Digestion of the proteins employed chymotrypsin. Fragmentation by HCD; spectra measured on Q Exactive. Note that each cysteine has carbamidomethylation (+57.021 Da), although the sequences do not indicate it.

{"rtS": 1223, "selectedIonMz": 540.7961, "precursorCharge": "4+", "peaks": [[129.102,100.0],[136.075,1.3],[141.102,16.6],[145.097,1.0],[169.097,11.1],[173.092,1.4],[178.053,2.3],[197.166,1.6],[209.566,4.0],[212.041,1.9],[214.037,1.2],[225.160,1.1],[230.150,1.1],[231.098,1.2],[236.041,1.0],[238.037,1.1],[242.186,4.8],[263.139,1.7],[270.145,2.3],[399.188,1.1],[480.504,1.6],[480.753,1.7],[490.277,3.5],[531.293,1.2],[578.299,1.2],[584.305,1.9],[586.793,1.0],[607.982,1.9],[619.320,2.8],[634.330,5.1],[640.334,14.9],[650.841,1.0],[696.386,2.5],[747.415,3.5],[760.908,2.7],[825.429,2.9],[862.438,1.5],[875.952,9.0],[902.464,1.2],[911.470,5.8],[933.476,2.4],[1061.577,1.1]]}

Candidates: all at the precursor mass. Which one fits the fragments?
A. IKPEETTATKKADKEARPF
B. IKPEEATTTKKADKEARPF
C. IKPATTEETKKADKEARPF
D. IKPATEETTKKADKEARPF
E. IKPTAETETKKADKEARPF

D = IKPATEETTKKADKEARPF. Matched b and y ions: 12 for A, 13 for B, 15 for C, 17 for D and 14 for E.

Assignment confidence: 99%
Ion assignments: 225.160 (b2-NH3), 242.186 (b2), 263.139 (y2), 270.145 (int(PAT)), 399.188 (int(PATE)), 480.504 (y17^4+), 480.753 (y17^4+ isotope), 490.277 (y4), 531.293 (y9^2+), 584.305 (y15^3+), 607.982 (y16^3+), 619.320 (y5), 640.334 (y17^3+), 696.386 (y12^2+), 747.415 (y6), 760.908 (y13^2+), 825.429 (y14^2+), 862.438 (y7), 875.952 (y15^2+), 902.464 (y16-H2O^2+), 911.470 (y16^2+), 933.476 (y8), 1061.577 (y9)